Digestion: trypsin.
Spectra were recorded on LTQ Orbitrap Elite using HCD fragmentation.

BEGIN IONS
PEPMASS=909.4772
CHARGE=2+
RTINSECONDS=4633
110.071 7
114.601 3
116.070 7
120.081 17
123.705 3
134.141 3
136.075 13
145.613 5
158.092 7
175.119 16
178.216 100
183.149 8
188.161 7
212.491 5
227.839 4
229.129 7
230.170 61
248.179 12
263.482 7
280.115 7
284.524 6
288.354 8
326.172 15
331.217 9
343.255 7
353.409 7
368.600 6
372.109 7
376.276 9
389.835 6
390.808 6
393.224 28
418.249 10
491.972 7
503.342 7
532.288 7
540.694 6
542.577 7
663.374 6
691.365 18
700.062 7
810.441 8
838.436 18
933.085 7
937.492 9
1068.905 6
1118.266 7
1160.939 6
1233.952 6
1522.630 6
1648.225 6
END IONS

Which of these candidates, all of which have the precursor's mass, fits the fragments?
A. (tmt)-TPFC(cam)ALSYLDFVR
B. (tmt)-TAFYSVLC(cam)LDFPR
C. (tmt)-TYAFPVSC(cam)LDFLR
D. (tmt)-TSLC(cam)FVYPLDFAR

D
Matching the b and y ions to the spectrum gives 2 for A, 2 for B, 3 for C and 7 for D.

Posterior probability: 0.99
Assigned peaks:
ion	m/z
intact tag	230.170
y3	393.224
b5	838.436
b4	691.365
Imm-F	120.081
y1	175.119
internal-PLD	326.172
Imm-Y	136.075
b2	418.249
b6	937.492
b1	331.217
a5	810.441
a3	503.342
y2-17	229.129
y1-17	158.092
a4	663.374